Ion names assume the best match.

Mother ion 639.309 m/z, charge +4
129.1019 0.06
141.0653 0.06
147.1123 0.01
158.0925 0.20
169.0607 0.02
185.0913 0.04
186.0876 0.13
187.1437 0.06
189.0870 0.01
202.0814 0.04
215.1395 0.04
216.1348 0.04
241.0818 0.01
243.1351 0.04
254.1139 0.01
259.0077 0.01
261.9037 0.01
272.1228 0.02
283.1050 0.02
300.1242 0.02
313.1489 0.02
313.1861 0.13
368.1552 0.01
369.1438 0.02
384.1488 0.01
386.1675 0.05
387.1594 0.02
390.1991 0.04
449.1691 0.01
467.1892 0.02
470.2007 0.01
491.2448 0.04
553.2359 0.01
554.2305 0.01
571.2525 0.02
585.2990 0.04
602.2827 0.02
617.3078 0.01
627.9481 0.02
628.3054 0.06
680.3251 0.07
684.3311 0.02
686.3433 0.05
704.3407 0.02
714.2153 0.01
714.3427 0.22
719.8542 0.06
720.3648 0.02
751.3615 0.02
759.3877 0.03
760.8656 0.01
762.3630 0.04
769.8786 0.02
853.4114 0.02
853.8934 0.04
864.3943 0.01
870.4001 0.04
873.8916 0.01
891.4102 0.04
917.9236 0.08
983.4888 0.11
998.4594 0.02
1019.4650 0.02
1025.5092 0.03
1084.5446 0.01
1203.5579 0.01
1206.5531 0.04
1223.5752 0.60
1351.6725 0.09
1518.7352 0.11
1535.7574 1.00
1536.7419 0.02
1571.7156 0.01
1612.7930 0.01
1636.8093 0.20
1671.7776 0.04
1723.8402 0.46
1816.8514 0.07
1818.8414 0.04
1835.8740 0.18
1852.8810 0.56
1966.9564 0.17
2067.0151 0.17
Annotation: [(147.1123, "y1"), (390.1991, "y3"), (491.2448, "y4"), (628.3054, "y5"), (870.4001, "y7"), (998.4594, "y8"), (1223.5752, "y10"), (1351.6725, "y11"), (719.8542, "y12(2+)"), (1535.7574, "y13"), (1636.8093, "y14"), (1723.8402, "y15"), (1852.8810, "y16"), (983.4888, "y17(2+)"), (2067.0151, "y18"), (1084.5446, "y19(2+)"), (186.0876, "b2"), (387.1594, "b4"), (1019.4650, "b10"), (1203.5579, "b12"), (129.1019, "y1-H2O"), (1206.5531, "y10-NH3"), (1518.7352, "y13-NH3"), (759.3877, "y13-H2O(2+)"), (853.4114, "y15-H2O(2+)"), (1835.8740, "y16-NH3"), (1025.5092, "y18-NH3(2+)"), (169.0607, "b2-NH3"), (283.1050, "b3-NH3"), (470.2007, "b5-H2O"), (571.2525, "b6-H2O"), (684.3311, "b7-H2O"), (769.8786, "b15-H2O(2+)"), (891.4102, "b17-NH3(2+)"), (158.0925, "a2"), (185.0913, "PS internal"), (187.1437, "TI-CO internal"), (189.0870, "ST internal"), (202.0814, "NS internal"), (215.1395, "TI internal"), (216.1348, "SK internal"), (243.1351, "IE internal"), (313.1861, "PSK internal")]
Sequences that fit:
1. NANSTTIESTPSKPQQNQHTNEK: near certain
PTMs: none | Formula: C103H168N34O42 | Share of listed intensity explained: 78% | Bonds covered: 17 of 22 | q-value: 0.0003 | From protein: Nuclear valosin-containing protein-like (LOC113495566, A0A7E5VP84) | Position in protein: 161-183 | Organism: Trichoplusia ni | Precursor neutral mass: 2553.207 Da

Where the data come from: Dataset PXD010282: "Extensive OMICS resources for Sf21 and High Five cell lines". Organisms in this study: Spodoptera frugiperda and Trichoplusia ni. Sample conditions: strain: High Five; material: cells; extract: tryptic peptides, high pH reversed-phase prefractionated; method: MaxQuant Andromeda peak list, HCD FTMS. Digestion was done with trypsin. These are deconvoluted peaks, so an ion of higher charge, the precursor included, can appear at its 1+ m/z.